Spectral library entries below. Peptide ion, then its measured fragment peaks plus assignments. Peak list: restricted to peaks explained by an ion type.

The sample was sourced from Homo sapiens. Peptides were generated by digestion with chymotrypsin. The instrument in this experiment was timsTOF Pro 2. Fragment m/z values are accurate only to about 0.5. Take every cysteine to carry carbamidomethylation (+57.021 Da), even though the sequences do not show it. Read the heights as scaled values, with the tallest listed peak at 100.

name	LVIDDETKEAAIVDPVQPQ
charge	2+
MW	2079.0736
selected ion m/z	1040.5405
|m/z|intensità|assegnazione|
|---|---|---|
|244.16|62|y2|
|354.20|7|y3-H2O|
|372.22|16|y3|
|539.30|25|b5-NH3|
|568.33|51|y5|
|569.34|25|y5 isotope|
|683.35|100|y6|
|684.35|44|y6 isotope|
|685.37|12|b6|
|782.41|69|y7|
|783.42|37|y7 isotope|
|786.39|12|b7|
|895.49|19|y8|
|918.98|11|b17 2+|
|966.52|8|y9|
|1031.49|12|parent-H2O 2+|
|1298.66|19|b12|
|1397.70|10|b13|
Match confidence: very high

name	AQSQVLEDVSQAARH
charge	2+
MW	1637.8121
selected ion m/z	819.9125
|m/z|intensità|assegnazione|
|---|---|---|
|287.17|13|b3|
|383.24|15|y3|
|415.22|30|b4|
|486.29|19|a5|
|514.29|35|b5|
|599.37|10|a6|
|627.36|21|b6|
|669.36|100|y6|
|670.36|13|y6 isotope|
|720.38|24|y13 2+|
|768.42|13|y7|
|810.92|39|parent-H2O 2+|
|883.44|74|y8|
|884.45|17|y8 isotope|
|970.48|34|b9|
|1012.47|58|y9|
|1013.47|17|y9 isotope|
|1125.54|60|y10|
|1126.55|24|y10 isotope|
|1224.61|20|y11|
Match confidence: very high

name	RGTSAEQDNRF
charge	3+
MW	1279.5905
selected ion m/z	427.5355
|m/z|intensità|assegnazione|
|---|---|---|
|287.21|4|a3|
|292.67|7|b6-H2O 2+|
|322.22|4|y2|
|374.24|9|a4|
|384.23|23|b4-H2O|
|402.24|45|b4|
|403.24|7|b4 isotope|
|436.26|54|y3|
|437.26|7|y3 isotope|
|455.27|7|b5-H2O|
|473.27|100|b5|
|474.28|30|b5 isotope|
|551.28|78|y4|
|552.28|25|y4 isotope|
|558.29|6|b10 2+|
|574.32|19|a6|
|602.31|74|b6|
|603.31|15|b6 isotope|
|679.33|86|y5|
|680.33|38|y5 isotope|
|790.36|17|y6-H2O|
|808.36|14|y6|
|809.37|5|y6 isotope|
Match confidence: very high

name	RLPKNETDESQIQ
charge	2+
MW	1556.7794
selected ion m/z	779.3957
|m/z|intensità|assegnazione|
|---|---|---|
|475.28|10|y4|
|477.78|6|b8 2+|
|592.38|5|b5-NH3|
|609.40|7|b5|
|635.84|11|y11-H2O 2+|
|649.84|58|b11 2+|
|692.38|10|y12-H2O 2+|
|706.38|100|b12 2+|
|738.44|8|b6|
|770.40|16|parent-H2O 2+|
|954.50|9|b8|
|1083.53|7|b9|
|1298.60|6|b11|
Match confidence: very high